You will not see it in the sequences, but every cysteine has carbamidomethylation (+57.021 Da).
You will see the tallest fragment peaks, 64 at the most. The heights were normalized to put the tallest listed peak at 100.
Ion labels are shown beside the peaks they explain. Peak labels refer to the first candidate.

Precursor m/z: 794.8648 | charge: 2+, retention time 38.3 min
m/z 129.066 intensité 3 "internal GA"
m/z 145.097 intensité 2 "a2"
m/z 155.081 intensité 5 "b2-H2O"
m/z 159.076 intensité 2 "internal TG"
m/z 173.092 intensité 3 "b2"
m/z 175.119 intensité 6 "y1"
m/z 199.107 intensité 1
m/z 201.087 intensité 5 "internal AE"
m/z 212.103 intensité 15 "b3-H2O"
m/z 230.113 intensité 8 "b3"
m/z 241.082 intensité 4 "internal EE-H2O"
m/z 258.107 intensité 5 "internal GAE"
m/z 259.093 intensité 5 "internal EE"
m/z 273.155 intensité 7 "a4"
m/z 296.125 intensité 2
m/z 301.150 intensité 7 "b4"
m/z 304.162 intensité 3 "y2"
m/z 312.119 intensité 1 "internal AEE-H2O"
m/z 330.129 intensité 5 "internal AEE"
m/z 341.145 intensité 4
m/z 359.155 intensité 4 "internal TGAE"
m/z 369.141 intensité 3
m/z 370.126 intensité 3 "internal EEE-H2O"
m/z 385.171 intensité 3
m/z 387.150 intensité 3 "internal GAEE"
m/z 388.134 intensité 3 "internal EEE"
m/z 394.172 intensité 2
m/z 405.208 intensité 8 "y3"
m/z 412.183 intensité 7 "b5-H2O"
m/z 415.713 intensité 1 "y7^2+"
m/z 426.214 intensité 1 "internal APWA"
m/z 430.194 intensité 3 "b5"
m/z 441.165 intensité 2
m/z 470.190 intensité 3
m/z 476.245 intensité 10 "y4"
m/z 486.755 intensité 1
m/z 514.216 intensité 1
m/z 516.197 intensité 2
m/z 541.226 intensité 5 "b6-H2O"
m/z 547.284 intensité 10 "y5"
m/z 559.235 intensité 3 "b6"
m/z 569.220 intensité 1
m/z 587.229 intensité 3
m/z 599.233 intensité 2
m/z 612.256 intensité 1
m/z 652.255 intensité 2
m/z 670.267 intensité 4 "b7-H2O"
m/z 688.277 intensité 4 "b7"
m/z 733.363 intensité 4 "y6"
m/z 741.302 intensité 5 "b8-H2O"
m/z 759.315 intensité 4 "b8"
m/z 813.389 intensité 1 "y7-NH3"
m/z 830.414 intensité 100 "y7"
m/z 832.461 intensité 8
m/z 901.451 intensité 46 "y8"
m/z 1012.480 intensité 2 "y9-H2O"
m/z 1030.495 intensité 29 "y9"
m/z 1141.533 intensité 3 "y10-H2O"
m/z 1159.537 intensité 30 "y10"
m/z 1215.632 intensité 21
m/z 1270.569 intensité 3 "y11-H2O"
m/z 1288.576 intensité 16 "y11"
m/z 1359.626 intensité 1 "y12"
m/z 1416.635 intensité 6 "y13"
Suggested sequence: ATGAEEEAPWAATER [firm, 99%]
Modifications: none; Monoisotopic mass: 1587.7165 Da; Species: Homo sapiens; Residues the ladder does not order: A1-T2

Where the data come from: Origin (species): Homo sapiens. Fragmentation technique: HCD.